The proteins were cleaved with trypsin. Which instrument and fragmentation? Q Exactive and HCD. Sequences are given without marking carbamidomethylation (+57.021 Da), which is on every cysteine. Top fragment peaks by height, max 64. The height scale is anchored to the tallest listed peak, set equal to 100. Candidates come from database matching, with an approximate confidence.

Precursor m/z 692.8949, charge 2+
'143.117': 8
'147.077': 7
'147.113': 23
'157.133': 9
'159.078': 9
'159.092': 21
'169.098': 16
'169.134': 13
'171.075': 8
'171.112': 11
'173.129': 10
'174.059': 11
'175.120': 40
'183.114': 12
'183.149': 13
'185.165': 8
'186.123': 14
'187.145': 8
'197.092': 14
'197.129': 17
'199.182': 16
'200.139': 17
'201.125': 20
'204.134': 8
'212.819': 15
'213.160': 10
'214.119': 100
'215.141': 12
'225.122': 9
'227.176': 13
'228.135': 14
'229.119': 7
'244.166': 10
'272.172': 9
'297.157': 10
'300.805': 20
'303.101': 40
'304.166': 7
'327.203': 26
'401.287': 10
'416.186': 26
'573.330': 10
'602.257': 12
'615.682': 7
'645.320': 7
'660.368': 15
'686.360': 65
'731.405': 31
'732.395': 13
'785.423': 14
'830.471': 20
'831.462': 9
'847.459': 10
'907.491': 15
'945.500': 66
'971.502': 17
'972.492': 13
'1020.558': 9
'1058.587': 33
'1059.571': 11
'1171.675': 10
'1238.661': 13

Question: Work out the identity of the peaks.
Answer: 175.120 is y1; 186.123 is a2; 197.092 is b2-NH3; 214.119 is b2; 327.203 is b3; 401.287 is y3; 573.330 is y5; 660.368 is y6; 731.405 is y7; 830.471 is y8; 945.500 is y9; 1058.587 is y10; 1171.675 is y11

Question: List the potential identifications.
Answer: VNILDVASGDLIR
Conf.: 0.99
Competing matches: -

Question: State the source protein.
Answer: Transducin beta-like protein 3 (Tbl3, Q5U2W5), residues 47 to 59.

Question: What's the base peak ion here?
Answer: The peak at m/z 214.119 comes from b2, that is, the first 2 residues (VN), charge 1+.

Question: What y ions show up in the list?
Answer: y1, y3, y5, y6, y7, y8, y9, y10 and y11.